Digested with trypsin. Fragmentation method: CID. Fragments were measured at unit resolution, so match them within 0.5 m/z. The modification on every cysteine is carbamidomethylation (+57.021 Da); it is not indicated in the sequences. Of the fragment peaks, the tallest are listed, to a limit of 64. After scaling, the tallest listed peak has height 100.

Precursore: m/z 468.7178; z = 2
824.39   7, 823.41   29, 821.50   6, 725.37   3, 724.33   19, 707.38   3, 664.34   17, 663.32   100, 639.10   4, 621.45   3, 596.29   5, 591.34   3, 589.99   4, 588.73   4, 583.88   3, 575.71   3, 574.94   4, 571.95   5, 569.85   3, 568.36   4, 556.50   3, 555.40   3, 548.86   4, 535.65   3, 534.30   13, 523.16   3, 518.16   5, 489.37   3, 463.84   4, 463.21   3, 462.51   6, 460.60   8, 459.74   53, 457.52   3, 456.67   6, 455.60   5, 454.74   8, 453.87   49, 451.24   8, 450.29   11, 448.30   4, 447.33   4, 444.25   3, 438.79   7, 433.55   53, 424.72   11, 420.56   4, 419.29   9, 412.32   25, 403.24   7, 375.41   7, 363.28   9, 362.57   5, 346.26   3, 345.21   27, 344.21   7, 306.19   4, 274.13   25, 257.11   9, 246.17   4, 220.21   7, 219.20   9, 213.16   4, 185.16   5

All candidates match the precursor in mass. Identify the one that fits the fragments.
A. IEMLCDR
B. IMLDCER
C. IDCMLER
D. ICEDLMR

D, sequence ICEDLMR.

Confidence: 0.98
Matched peaks: 306.19: y2+, 419.29: y3+, 534.30: y4+, 663.32: y5+, 823.41: y6+, 412.32: y6++, 274.13: b2+, 403.24: b3+, 518.16: b4+, 257.11: b2-NH3+, 246.17: a2+, 459.74: p-H2O++, 664.34: y5+ isotope, 824.39: y6+ isotope